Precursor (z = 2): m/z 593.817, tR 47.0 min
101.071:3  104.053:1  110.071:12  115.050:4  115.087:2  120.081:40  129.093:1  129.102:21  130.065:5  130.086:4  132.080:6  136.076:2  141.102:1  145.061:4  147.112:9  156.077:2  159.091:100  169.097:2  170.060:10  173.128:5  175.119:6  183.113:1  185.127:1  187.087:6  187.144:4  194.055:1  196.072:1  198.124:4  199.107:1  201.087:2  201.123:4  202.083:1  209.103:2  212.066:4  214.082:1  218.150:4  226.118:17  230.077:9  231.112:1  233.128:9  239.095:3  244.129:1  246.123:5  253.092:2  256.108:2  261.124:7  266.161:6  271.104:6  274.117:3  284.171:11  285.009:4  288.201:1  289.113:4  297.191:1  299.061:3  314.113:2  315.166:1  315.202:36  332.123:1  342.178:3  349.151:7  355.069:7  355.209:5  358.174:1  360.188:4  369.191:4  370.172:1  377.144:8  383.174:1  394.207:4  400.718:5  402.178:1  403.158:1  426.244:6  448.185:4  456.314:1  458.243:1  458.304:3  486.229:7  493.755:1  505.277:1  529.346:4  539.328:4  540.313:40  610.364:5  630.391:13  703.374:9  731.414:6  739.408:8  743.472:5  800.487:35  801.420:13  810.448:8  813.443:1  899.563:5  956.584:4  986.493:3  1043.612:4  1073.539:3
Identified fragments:
147.112  y1
218.150  y2
315.202  y3
540.313  y5
703.374  y6
400.718  y7++
493.755  y8++
1073.539  y9
201.123  b2
129.102  y1-H2O
130.086  y1-NH3
297.191  y3-H2O
183.113  b2-H2O
369.191  b3-H2O
173.128  a2
358.174  internal-PYP
394.207  internal-PQPA
101.071  immonium Q
136.076  immonium Y
159.091  immonium W
What it could be: {"ISWPYPQPAK": "99%"}
PTMs: none
Molecular formula: C58H83N13O14
Theoretical neutral mass: 1185.6182 Da
Source protein: Guanine nucleotide-binding protein-like 3-like protein (GNL3L, Q9NVN8)
Precursor neutral mass: 1185.619 Da
Residues whose order the peaks leave open: P6-Q7

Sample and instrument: The analysed material came from Homo sapiens. Protein digestion was performed with trypsin. Spectra were recorded on Q Exactive using HCD fragmentation.